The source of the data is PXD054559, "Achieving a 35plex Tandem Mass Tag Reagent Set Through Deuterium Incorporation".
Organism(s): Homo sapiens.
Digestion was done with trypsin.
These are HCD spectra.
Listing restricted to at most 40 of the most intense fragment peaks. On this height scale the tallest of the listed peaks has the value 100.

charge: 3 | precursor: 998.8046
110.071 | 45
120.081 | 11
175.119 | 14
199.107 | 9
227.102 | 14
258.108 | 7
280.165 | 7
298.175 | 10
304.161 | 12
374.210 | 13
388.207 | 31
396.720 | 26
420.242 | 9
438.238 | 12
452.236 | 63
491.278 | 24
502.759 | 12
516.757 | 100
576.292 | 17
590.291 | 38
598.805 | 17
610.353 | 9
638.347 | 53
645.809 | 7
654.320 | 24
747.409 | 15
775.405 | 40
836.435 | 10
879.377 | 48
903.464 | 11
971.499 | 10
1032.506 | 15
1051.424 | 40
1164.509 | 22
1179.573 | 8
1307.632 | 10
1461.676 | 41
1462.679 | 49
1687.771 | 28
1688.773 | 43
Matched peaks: 175.119 y1 +R, 304.161 y2 +E, 879.377 y8, 1051.424 y10 +GD, 1164.509 y11 +L, 1461.676 y14 +PSL, 1687.771 y16 +PE, 491.278 b2 +[TMTpro]-GE, 638.347 b3 +F, 775.405 b4 +H, 388.207 b4²⁺, 903.464 b5 +Q, 452.236 b5²⁺, 1032.506 b6 +E, 516.757 b6²⁺, 1179.573 b7 +F, 590.291 b7²⁺, 1307.632 b8 +Q, 654.320 b8²⁺, 645.809 b8-NH3²⁺, 610.353 a3, 747.409 a4, 199.107 PE-CO internal, 227.102 PE internal, 258.108 QE internal, 280.165 PSL-H2O internal, 298.175 PSL internal, 110.071 H immonium, 120.081 F immonium, 1462.679 y14 M+1, 1688.773 y16 M+1
Sequences that fit:
#1 [TMTpro]-GEFHQEFQPEPSLLGDSTNSGEER: 99%
Chemical formula: C122[13C]7H193N33[15N]2O47
Calculated mass: 2993.3964 Da
Precursor mass error: -1.5 ppm
Matched intensity: 87%
Cleavages seen: 13 of 23
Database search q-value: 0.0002
Source protein: Leucine-rich repeat and calponin homology domain-containing protein 1 (LRCH1, Q9Y2L9)
Position in protein: 374-397
Species: Homo sapiens